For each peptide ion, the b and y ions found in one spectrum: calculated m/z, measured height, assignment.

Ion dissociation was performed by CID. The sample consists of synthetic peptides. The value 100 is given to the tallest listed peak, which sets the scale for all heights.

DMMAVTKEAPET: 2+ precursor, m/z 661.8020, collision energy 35
247.0747:2% "b2";
249.1081:1% "y2";
346.1609:50% "y3";
378.1152:5% "b3";
388.1953:1% "y7++";
389.1853:1% "b7++";
417.1980:5% "y4";
437.7295:1% "y8++";
449.1523:10% "b4";
453.7066:1% "b8++";
473.2480:1% "y9++";
489.2252:1% "b9++";
537.7515:3% "b10++";
538.7682:5% "y10++";
546.2406:2% "y5";
548.2207:17% "b5";
602.2728:16% "b11++";
604.2885:1% "y11++";
649.2684:7% "b6";
674.3356:8% "y6";
775.3832:29% "y7";
777.3633:3% "b7";
874.4517:12% "y8";
906.4059:8% "b8";
945.4888:8% "y9";
977.4431:100% "b9";
1074.4958:1% "b10";
1076.5293:2% "y10";
1203.5385:2% "b11";
1207.5697:1% "y11"

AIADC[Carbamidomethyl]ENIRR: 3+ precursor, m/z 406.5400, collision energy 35
166.1137:1% "y2++";
175.1190:1% "y1";
185.1284:12% "b2";
256.1656:1% "b3";
279.6772:1% "y4++";
371.1925:1% "b4";
424.2138:3% "y6++";
444.3041:1% "y3";
481.7273:5% "y7++";
517.2458:100% "y8++";
522.2505:1% "b9++";
531.2231:1% "b5";
558.3470:1% "y4";
573.7878:1% "y9++";
687.3896:1% "y5"

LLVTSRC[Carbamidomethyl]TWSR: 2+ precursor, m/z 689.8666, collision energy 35
227.1754:55% "b2";
262.1510:16% "y2";
326.2438:12% "b3";
355.1580:1% "y5++";
427.2915:12% "b4";
433.2085:10% "y6++";
448.2303:28% "y3";
466.2551:2% "b8++";
476.7245:23% "y7++";
514.3235:5% "b5";
527.2484:24% "y8++";
549.2780:29% "y4";
559.2948:24% "b9++";
576.7826:56% "y9++";
602.8108:8% "b10++";
633.3246:35% "y10++";
670.4246:47% "b6";
709.3086:100% "y5";
830.4553:16% "b7";
865.4097:4% "y6";
931.5030:46% "b8";
952.4418:6% "y7";
1053.4894:6% "y8";
1117.5823:73% "b9";
1152.5579:6% "y9";
1204.6143:78% "b10";
1265.6420:1% "y10"

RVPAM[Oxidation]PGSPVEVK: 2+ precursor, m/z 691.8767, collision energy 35
246.1812:29% "y2";
256.1768:7% "b2";
353.2296:1% "b3";
358.2029:2% "y7++";
363.1918:1% "b7++";
375.2238:8% "y3";
424.2667:8% "b4";
455.2342:3% "b9++";
474.2922:2% "y4";
480.2469:2% "y9++";
504.7684:14% "b10++";
564.2919:3% "y11++";
569.2897:38% "b11++";
571.3021:76% "b5";
571.3450:76% "y5";
613.8261:1% "y12++";
618.8239:22% "b12++";
658.3770:4% "y6";
668.3549:2% "b6";
715.3985:2% "y7";
725.3763:6% "b7";
812.4083:85% "b8";
812.4512:85% "y8";
909.4611:1% "b9";
959.4866:2% "y9";
1008.5295:27% "b10";
1030.5238:1% "y10";
1127.5765:10% "y11";
1137.5721:100% "b11";
1226.6449:2% "y12";
1236.6405:36% "b12"

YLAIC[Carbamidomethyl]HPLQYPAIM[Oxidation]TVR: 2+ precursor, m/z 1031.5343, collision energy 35
348.1918:3% "b3";
375.2350:1% "y3";
461.2758:2% "b4";
483.7575:1% "y8++";
522.2704:1% "y4";
604.3288:2% "y10++";
621.3065:4% "b5";
630.3157:1% "b10++";
635.3545:2% "y5";
652.8552:1% "y11++";
678.8421:1% "b11++";
706.3916:2% "y6";
714.3607:10% "b12++";
721.3846:6% "y12++";
758.3654:29% "b6";
801.4000:11% "y13++";
803.4444:26% "y7";
855.4182:4% "b7";
857.9420:8% "y14++";
893.4606:8% "y15++";
894.9442:4% "b15++";
944.4785:1% "b16++";
950.0026:5% "y16++";
966.5077:22% "y8";
968.5023:8% "b8";
1094.5663:8% "y9";
1096.5608:22% "b9";
1207.6504:8% "y10";
1259.6241:26% "b10";
1304.7031:100% "y11";
1427.7140:1% "b12";
1441.7621:16% "y12";
1540.7981:8% "b13";
1601.7927:11% "y13";
1687.8335:12% "b14";
1788.8811:1% "b15";
1887.9496:9% "b16"

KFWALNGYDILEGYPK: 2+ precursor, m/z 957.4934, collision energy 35
276.1707:1% "b2";
407.2289:6% "y3";
462.2500:8% "b3";
464.2504:16% "y4";
533.2871:8% "b4";
548.2665:21% "b9++";
549.2793:13% "y9++";
577.7900:3% "y10++";
593.2930:9% "y5";
634.8115:2% "y11++";
646.3712:100% "b5";
661.3506:3% "b11++";
691.3535:3% "y12++";
706.3770:17% "y6";
726.8721:4% "y13++";
754.3826:9% "b13++";
760.4141:8% "b6";
817.4355:21% "b7";
819.4611:82% "y7";
819.9117:82% "y14++";
884.4407:10% "b15++";
893.4460:14% "y15++";
934.4880:31% "y8";
980.4988:8% "b8";
1095.5258:19% "b9";
1097.5514:16% "y9";
1154.5729:48% "y10";
1208.6099:19% "b10";
1268.6157:70% "y11";
1321.6940:12% "b11";
1381.6998:31% "y12";
1450.7366:16% "b12";
1452.7369:27% "y13";
1507.7579:7% "b13";
1638.8163:19% "y14";
1670.8213:37% "b14";
1767.8740:14% "b15";
1785.8846:16% "y15"

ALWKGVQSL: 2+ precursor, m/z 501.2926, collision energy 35
185.1284:26% "b2";
219.1339:55% "y2";
316.1923:3% "y6++";
328.2000:1% "b6++";
347.1925:27% "y3";
371.2078:22% "b3";
392.2292:7% "b7++";
409.2320:38% "y7++";
435.7452:81% "b8++";
446.2609:5% "y4";
465.7740:8% "y8++";
556.3242:3% "b5";
631.3774:19% "y6";
655.3926:39% "b6";
783.4512:98% "b7";
817.4567:100% "y7";
870.4832:28% "b8"

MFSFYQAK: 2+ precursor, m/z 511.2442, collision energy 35
147.1128:1% "y1";
218.1499:3% "y2";
255.1396:1% "y4++";
279.1162:33% "b2";
346.2085:2% "y3";
366.1482:5% "b3";
372.1898:1% "y6++";
445.7240:2% "y7++";
656.3402:9% "y5";
676.2800:1% "b5";
743.3723:100% "y6";
804.3385:1% "b6";
875.3756:2% "b7";
890.4407:17% "y7"

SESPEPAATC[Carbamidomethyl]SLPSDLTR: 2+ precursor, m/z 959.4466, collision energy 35
276.1666:1% "y2";
304.1139:1% "b3";
389.2507:6% "y3";
401.1667:1% "b4";
504.2776:2% "y4";
530.2093:10% "b5";
575.2820:1% "y10++";
591.3097:2% "y5";
627.2620:1% "b6";
646.3192:1% "y12++";
688.3624:99% "y6";
694.8456:37% "y13++";
698.2991:6% "b7";
759.3669:1% "y14++";
769.3363:13% "b8";
801.4465:10% "y7";
807.8932:100% "y15++";
851.4092:67% "y16++";
870.3840:8% "b9";
888.4785:12% "y8";
1030.4146:4% "b10";
1048.5092:19% "y9";
1117.4467:4% "b11";
1149.5569:32% "y10";
1220.5940:18% "y11";
1230.5306:35% "b12";
1291.6311:2% "y12";
1327.5835:1% "b13";
1388.6838:49% "y13";
1414.6155:1% "b14";
1517.7264:1% "y14";
1529.6425:2% "b15";
1614.7792:1% "y15";
1642.7264:2% "b16";
1701.8113:1% "y16";
1743.7742:2% "b17"